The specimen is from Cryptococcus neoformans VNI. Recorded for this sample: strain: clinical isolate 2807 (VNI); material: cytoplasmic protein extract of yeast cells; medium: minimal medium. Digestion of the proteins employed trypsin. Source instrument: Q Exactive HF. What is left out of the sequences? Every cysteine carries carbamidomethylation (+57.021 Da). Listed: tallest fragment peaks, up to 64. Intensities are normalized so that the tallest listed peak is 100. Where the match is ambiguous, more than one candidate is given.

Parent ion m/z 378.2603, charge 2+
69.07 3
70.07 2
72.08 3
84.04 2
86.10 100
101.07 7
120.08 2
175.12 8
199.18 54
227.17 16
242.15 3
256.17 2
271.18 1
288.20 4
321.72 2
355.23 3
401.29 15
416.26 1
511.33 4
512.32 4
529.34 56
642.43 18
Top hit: LLIGAIR - 95%
Modifications: none; Monoisotopic mass: 754.5065 Da; Error: -0.6 ppm; Matched intensity: 88%; Bond coverage: 5 of 6; Precursor neutral mass: 754.506 Da
Ions assigned:
Imm-L/I	86.10
y1	175.12
a2	199.18
b2	227.17
int IGA	242.15
y2-NH3	271.18
y2	288.20
y6^2	321.72
int LIGA	355.23
y4	416.26
y5-NH3	512.32
y5	529.34
y6	642.43